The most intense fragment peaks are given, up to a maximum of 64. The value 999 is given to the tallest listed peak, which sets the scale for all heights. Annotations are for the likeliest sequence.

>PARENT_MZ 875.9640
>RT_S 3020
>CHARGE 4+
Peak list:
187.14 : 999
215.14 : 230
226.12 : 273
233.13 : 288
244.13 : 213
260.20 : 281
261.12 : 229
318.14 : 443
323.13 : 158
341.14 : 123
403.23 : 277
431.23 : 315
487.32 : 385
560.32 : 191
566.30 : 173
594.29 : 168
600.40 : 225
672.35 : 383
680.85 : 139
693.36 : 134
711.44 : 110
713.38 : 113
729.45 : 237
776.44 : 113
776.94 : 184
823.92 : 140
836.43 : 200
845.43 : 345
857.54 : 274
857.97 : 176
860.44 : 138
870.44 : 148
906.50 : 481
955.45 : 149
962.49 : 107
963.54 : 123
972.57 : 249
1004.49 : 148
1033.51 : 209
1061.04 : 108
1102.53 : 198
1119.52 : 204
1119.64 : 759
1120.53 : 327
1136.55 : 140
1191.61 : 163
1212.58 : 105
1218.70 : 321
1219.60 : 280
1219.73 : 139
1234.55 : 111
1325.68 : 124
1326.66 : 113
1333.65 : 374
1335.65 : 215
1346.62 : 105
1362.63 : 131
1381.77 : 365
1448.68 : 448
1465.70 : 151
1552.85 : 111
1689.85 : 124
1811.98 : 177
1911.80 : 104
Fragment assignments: 260.20 -> y2, 187.14 -> y3++, 487.32 -> y5, 600.40 -> y6, 729.45 -> y7, 857.54 -> y8, 972.57 -> y9, 1119.64 -> y10, 560.32 -> y10++, 1218.70 -> y11, 1381.77 -> y12, 776.44 -> y14++, 857.97 -> y15++, 1811.98 -> y16, 906.50 -> y16++, 215.14 -> b2, 672.35 -> b5, 870.44 -> b7, 1033.51 -> b8, 1120.53 -> b9, 1219.60 -> b10, 1333.65 -> b11, 1448.68 -> b12, 1689.85 -> b14, 845.43 -> b14++, 1191.61 -> b20++, 711.44 -> y7-H2O, 1102.53 -> b9-H2O, 836.43 -> b14-H2O++, 233.13 -> internal-PY-CO, 244.13 -> internal-DK, 261.12 -> internal-PY, 318.14 -> internal-PYG, 431.23 -> internal-IPYG, 594.29 -> internal-PYGLY, 693.36 -> internal-PYGLYV, 776.94 -> y14++ M+1
Putative peptide: TIDWRPTYSVNDKIPYGLYVFDKEIGGILK (0.99)
Modifications: none
Theoretical neutral mass: 3499.8391 Da
Share of listed intensity explained: 73%
Cleavages seen: 21 of 29
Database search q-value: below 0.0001
Organism: Flavobacterium johnsoniae
Stretches of unproven order: T1-I2, D3-R5, P6-T7, K13-I14, G17-L18, L29-K30

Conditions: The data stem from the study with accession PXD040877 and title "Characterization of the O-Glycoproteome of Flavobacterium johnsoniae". The specimen is from Flavobacterium johnsoniae UW101. Experimental condition: strain: UW101; extract: SDS-PAGE gel bands, trypsin digest. Cleavage enzyme: trypsin. The peptides were measured on Orbitrap Fusion Lumos.